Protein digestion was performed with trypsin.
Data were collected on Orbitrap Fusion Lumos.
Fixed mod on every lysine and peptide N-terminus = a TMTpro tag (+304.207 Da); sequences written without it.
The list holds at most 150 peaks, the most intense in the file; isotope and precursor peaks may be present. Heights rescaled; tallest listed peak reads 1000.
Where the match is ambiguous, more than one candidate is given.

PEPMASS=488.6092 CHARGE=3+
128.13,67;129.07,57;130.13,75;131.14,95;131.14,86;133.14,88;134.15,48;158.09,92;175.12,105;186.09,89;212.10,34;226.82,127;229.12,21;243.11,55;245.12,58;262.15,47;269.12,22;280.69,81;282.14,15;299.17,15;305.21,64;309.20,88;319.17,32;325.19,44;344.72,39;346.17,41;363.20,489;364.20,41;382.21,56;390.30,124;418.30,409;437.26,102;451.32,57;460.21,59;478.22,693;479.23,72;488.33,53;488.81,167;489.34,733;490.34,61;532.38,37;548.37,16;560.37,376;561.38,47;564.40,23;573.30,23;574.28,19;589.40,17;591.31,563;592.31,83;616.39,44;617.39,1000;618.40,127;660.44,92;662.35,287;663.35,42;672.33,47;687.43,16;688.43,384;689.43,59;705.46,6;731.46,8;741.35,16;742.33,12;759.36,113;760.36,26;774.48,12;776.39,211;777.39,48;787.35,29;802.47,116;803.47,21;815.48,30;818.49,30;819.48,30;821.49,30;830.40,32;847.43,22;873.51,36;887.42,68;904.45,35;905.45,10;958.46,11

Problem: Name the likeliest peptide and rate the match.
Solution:
1. LAAGANALDTSR | confident

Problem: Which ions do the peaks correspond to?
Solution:
* 617.39 = b4
* 478.22 = y4
* 591.31 = y5
* 363.20 = y3
* 418.30 = b1
* 688.43 = b5
* 560.37 = b3
* 662.35 = y6
* 776.39 = y7
* 618.40 = b4 M+1
* 390.30 = a1
* 802.47 = b6
* 759.36 = y7-NH3
* 175.12 = y1
* 131.14 = reporter ion
* 660.44 = a5
* 158.09 = y1-NH3
* 186.09 = int. AN
* 133.14 = reporter ion
* 131.14 = reporter ion
* 592.31 = y5 M+1
* 130.13 = reporter ion
* 479.23 = y4 M+1
* 887.42 = y9-NH3
* 128.13 = reporter ion
* 305.21 = whole tag
* 689.43 = b5 M+1
* 460.21 = y4-H2O
* 245.12 = y2-NH3
* 129.07 = int. AG
* 243.11 = int. GAN
* 777.39 = y7 M+1
* 134.15 = reporter ion
* 262.15 = y2
* 561.38 = b3 M+1
* 663.35 = y6 M+1
* 346.17 = y3-NH3
* 364.20 = y3 M+1
* 532.38 = a3
* 873.51 = b7
* 904.45 = y9
* 830.40 = y8-NH3
* 760.36 = y7-NH3 M+1
* 573.30 = y5-H2O
* 847.43 = y8
* 229.12 = int. LD
* 803.47 = b6 M+1
* 574.28 = y5-NH3
* 589.40 = a4
* 299.17 = int. NAL
* 774.48 = a6
* 958.46 = y10-NH3
* 905.45 = y9 M+1

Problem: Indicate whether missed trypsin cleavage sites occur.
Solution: Count: 0.

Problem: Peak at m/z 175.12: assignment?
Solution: Peak m/z 175.12 -> y1: the last residue (R), charge 1+.

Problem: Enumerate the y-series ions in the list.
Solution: y1, y2, y3, y4, y5, y6, y7, y8 and y9.

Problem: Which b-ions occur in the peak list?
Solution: b1, b3, b4, b5, b6 and b7.